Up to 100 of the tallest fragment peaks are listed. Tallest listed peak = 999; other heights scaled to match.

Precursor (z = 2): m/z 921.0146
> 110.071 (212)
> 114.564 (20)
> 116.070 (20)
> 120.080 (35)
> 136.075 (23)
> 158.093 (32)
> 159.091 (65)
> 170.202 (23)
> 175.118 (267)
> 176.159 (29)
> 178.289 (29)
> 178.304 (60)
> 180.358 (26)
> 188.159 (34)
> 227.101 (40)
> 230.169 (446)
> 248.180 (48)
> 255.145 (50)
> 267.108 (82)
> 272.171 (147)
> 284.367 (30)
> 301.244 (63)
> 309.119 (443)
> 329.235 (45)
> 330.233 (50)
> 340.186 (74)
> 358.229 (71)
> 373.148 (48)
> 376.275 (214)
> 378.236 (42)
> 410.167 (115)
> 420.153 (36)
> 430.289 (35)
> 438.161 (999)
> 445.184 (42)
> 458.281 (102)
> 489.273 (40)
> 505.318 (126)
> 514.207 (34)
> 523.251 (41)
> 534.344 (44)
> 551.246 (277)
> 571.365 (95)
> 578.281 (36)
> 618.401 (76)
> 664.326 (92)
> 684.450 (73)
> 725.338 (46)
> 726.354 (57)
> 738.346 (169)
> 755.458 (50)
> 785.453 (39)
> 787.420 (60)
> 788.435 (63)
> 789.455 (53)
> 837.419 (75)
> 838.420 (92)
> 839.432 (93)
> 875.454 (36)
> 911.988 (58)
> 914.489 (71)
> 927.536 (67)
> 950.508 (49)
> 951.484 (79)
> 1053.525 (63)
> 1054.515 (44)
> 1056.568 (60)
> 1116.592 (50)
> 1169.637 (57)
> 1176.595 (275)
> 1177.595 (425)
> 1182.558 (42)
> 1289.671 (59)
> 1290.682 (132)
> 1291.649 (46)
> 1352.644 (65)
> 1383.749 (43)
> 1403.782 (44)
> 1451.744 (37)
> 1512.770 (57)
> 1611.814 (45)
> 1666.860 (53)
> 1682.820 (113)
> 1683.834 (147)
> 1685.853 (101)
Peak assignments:
158.093	y1-NH3
175.118	y1
230.169	tag ion
255.145	y2-NH3
272.171	y2
301.244	a1
329.235	b1
430.289	a2
458.281	b2
571.365	b3
684.450	b4
785.453	y7
914.489	y8
927.536	b6
1056.568	b7
1383.749	y12
1512.770	y13
Candidates:
* (tmt)-VELLQDELALSEPR (very strong)
Chemical formula: C78[13C]4H138N19[15N]O27; Precursor error: +0.1 ppm; Bonds covered: 8 of 13; Precursor neutral mass: 1840.015 Da; Residues whose order the peaks leave open: Q5-D6, L8-E12

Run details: The study's record names Homo sapiens and Mus musculus. Sample conditions: method: TMT isobaric labelling, high pH reversed-phase fractionation, nanoLC-MS/MS DDA; fraction: fraction 10. Proteins were proteolysed with trypsin. Precursors were fragmented using HCD.